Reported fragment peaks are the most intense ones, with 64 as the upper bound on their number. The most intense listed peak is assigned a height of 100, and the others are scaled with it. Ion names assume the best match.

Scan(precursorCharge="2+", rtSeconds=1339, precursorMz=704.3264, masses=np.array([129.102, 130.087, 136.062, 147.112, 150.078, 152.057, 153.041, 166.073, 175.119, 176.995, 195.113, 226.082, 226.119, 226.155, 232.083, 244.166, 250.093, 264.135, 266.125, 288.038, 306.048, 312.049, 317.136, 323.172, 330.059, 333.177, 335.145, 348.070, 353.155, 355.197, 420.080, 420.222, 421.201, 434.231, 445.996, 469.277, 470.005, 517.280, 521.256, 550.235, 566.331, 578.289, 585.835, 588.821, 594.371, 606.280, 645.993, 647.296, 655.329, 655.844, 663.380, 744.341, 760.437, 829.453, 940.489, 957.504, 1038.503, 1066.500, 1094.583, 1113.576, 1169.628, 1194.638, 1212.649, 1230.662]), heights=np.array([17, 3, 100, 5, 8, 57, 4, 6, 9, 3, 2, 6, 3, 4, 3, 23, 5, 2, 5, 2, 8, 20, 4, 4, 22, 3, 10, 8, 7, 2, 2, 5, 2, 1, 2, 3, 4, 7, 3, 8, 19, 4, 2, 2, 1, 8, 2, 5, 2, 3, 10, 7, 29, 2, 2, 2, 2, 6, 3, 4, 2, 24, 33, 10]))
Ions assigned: y1-H2O = 129.10, y1-NH3 = 130.09, y1 = 147.11, y2-H2O = 226.16, y2 = 244.17, internal PPQ = 323.17, b3-H2O = 335.15, b3 = 353.16, y3-NH3 = 355.20, internal PPPQ = 420.22, b8-H3PO4 2+ = 421.20, y4 = 469.28, internal PPPPQ = 517.28, b5-H3PO4 = 550.24, y5 = 566.33, b6-H3PO4 = 647.30, p-H3PO4 2+ = 655.33, y6 = 663.38, b7-H3PO4 = 744.34, y7 = 760.44, y8-H3PO4 = 829.45, y9-H3PO4 = 957.50, b10-H3PO4 = 1066.50, y10-H3PO4 = 1094.58
Best candidate: SQHQS[+79.9663]PPPPQPK
Confidence: 0.99
Not ruled out: n/a
Modifications: phosphorylation on S5
Molecular formula: C58H91N18O21P
Bonds covered: 7 of 11
Neutral mass: 1406.638 Da
Residues whose order the peaks leave open: S1-H3, Q4-S5, P9-Q10

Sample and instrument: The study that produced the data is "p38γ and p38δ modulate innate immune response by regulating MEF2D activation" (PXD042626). The sample is from Mus musculus. Peritoneal macrophage lysate (0.5 mg) reduced with TCEP, alkylated with chloroacetamide, trypsin digested; TiO2 phosphopeptide enrichment, HLB desalting; nano reversed-phase LC 240-min gradient, Q Exactive, top-12 data-dependent HCD; PEAKS search. The proteins underwent trypsin digestion. Acquisition instrument: Q Exactive HF.